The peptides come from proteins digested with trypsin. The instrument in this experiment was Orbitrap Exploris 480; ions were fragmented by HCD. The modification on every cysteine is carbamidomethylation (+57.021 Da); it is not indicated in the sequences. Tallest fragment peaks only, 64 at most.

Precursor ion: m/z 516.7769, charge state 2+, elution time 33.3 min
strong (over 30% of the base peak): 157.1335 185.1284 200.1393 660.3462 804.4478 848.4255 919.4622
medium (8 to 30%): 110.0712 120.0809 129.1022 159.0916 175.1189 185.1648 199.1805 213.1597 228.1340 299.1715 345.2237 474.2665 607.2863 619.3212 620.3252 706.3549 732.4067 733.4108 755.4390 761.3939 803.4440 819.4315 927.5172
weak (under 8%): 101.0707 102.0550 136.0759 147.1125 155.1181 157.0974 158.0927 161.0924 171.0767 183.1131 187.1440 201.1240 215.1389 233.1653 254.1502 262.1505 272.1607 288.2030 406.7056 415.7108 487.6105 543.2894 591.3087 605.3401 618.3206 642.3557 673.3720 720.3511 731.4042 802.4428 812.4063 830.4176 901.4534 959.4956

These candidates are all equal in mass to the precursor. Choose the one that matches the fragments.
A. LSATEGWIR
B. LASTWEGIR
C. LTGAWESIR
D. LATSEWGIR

Option B, LASTWEGIR. Matched fragment ions of the b and y series: 7 for A, 10 for B, 6 for C and 7 for D.

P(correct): 99%
Fragment matches: 848.4255 = y7; 157.1335 = a2; 185.1284 = b2; 660.3462 = y5; 919.4622 = y8; 345.2237 = y3; 474.2665 = y4; 175.1189 = y1; 761.3939 = y6; 159.0916 = imm. W; 415.7108 = y7-H2O²⁺; 901.4534 = y8-H2O; 288.2030 = y2; 102.0550 = imm. E; 158.0927 = y1-NH3; 272.1607 = b3; 830.4176 = y7-H2O; 254.1502 = b3-H2O
Likely co-fragmented peptide: NLALNIESR [z=2] - 228.1340 = b2; 262.1505 = y2; 299.1715 = b3; 618.3206 = y5; 731.4042 = y6; 802.4428 = y7